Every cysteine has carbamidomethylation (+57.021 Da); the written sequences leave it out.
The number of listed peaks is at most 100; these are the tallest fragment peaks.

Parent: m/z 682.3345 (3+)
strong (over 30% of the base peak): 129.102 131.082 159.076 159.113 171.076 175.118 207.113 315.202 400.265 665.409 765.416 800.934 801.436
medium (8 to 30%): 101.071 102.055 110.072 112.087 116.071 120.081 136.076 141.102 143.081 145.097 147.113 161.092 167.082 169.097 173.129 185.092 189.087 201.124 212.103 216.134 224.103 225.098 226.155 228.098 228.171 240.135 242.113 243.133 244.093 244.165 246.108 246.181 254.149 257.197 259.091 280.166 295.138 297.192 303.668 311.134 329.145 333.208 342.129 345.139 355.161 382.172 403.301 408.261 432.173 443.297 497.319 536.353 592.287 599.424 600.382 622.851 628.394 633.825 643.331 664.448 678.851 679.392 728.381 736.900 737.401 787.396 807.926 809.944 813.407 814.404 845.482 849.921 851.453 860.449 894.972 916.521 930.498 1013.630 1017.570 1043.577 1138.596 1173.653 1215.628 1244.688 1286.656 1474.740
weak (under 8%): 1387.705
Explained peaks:
131.082	a2+
129.102	y1-H2O+
765.416	y14-H3PO4++
159.076	b2+
315.202	y3-H3PO4+
801.436	y15-H3PO4++ M+1
800.934	y15-H3PO4++
679.392	y12-H3PO4++
894.972	y17-H3PO4++
147.113	y1+
329.145	b4-H2O+
120.081	F immonium
228.098	b3-H2O+
930.498	y18-H3PO4++
246.181	y2+
728.381	y12++
814.404	y14++
622.851	y11-H3PO4++
737.401	y6+
246.108	b3+
1173.653	y10-H3PO4+
736.900	y13-H3PO4++
849.921	y15++
443.297	y4-H3PO4+
112.087	R-NH3 immonium
1244.688	y11-H3PO4+
345.139	int TAGD
228.171	y2-H2O+
244.093	int AGD
1013.630	y9-H3PO4+
Leading candidate: SASTAGDIACAFRPVKS[Phospho]VK
ID confidence: high
Mods: phosphorylation on S17 | Error: +0.2 ppm | Taxon: Homo sapiens | Stretches of unproven order: S1-A2, G6-D7, I8-R13, P14-S17

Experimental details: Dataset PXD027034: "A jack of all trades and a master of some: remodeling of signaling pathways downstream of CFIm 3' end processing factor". Organism(s): Homo sapiens. Recorded for this sample: material: cultured cells (cell line). MS/MS acquired on Q Exactive HF.